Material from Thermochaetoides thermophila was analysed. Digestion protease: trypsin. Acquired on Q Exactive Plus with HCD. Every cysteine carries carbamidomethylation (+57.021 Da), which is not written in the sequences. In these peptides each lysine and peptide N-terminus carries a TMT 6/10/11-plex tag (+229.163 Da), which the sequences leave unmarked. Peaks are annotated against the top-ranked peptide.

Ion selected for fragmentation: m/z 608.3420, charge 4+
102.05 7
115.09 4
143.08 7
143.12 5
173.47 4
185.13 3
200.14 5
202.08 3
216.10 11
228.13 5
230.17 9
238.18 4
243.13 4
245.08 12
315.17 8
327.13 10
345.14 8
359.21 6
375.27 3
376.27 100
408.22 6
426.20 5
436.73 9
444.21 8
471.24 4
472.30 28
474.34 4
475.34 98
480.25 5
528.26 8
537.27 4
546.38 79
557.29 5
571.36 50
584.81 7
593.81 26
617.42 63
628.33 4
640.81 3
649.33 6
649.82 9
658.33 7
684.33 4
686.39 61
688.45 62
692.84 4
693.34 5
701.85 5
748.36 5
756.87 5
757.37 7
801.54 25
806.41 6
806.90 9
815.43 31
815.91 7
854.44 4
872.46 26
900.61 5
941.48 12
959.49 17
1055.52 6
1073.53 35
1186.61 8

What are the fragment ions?
imm E = 102.05 | internal AA-CO = 115.09 | internal AA = 143.08 | internal LA = 185.13 | internal NI-CO = 200.14 | internal SN = 202.08 | internal SQ = 216.10 | internal NI = 228.13 | cleaved tag = 230.17 | y2^2 = 238.18 | internal IE = 243.13 | internal DE = 245.08 | internal SNI = 315.17 | internal ESQ-H2O = 327.13 | internal ESQ = 345.14 | b1 = 359.21 | y1 = 376.27 | internal SNIE = 444.21 | b2 = 472.30 | y2 = 475.34 | y3 = 546.38 | b3 = 571.36 | y4 = 617.42 | b4 = 686.39 | y5 = 688.45 | y6 = 801.54 | b5 = 815.43 | b6-H2O = 854.44 | b6 = 872.46 | y7 = 900.61 | b7-H2O = 941.48 | b7 = 959.49 | b8-H2O = 1055.52 | b8 = 1073.53 | b9 = 1186.61

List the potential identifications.
ELVDEGSNIESQVLAAAVK, 99%

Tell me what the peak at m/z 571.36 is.
Ion b3 is the peak at m/z 571.36: the first 3 residues (ELV), charge 1+.

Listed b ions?
b1, b2, b3, b4, b5, b6, b7, b8 and b9.

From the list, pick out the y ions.
y1, y2, y3, y4, y5, y6 and y7.

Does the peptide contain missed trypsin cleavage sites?
Zero missed sites.